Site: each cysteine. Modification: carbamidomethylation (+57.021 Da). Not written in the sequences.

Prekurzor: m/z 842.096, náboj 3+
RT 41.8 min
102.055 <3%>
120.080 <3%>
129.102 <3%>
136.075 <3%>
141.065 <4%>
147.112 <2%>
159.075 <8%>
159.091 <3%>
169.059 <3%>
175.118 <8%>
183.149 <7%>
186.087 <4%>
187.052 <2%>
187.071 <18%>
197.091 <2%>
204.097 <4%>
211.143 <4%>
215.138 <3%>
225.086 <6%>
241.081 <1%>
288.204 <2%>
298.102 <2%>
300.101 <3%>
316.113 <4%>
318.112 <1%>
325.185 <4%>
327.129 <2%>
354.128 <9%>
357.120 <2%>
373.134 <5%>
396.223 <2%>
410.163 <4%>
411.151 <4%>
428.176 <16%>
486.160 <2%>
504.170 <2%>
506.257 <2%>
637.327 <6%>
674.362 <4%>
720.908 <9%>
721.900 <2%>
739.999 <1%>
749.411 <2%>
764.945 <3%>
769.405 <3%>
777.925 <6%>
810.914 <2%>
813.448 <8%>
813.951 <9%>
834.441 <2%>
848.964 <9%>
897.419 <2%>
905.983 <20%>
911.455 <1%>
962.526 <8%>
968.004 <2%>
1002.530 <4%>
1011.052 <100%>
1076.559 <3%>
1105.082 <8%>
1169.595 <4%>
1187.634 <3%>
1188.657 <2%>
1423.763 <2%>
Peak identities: 175.12 is y1 +R | 288.20 is y2 +I | 720.91 is y12²⁺ | 777.93 is y13²⁺ +N | 813.45 is y14²⁺ +A | 848.96 is y15²⁺ +A | 905.98 is y16²⁺ +N | 962.53 is y17²⁺ +L | 1011.05 is y18²⁺ +P | 1105.08 is y20²⁺ +GM | 1169.60 is y21²⁺ +E | 187.07 is b2 +GE | 316.11 is b3 +E | 373.13 is b4 +G | 504.17 is b5 +M | 1423.76 is y12-NH3 | 769.41 is y13-NH3²⁺ | 1002.53 is y18-NH3²⁺ | 169.06 is b2-H2O | 298.10 is b3-H2O | 486.16 is b5-H2O | 159.08 is a2 | 183.15 is int. PL-CO | 186.09 is int. NA | 211.14 is int. PL | 300.10 is int. EGM-H2O | 318.11 is int. EGM | 325.19 is int. PLN | 396.22 is int. PLNA | 102.06 is imm E | 136.08 is imm Y | 813.95 is y14²⁺ isotope
ID: GEEGMPLNAANPRPNNIYGQIIR
Confidence: 0.99
Elemental formula: C108H174N34O34S | Calculated mass: 2523.2652 Da | Intensity explained: 72% | Bonds covered: 12 of 22 | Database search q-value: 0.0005 | Neutral mass: 2523.266 Da | Residues whose order the peaks leave open: G1-E2, P12-I21

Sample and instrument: Enzymatic digestion was performed using trypsin. Measured on Q Exactive HF-X.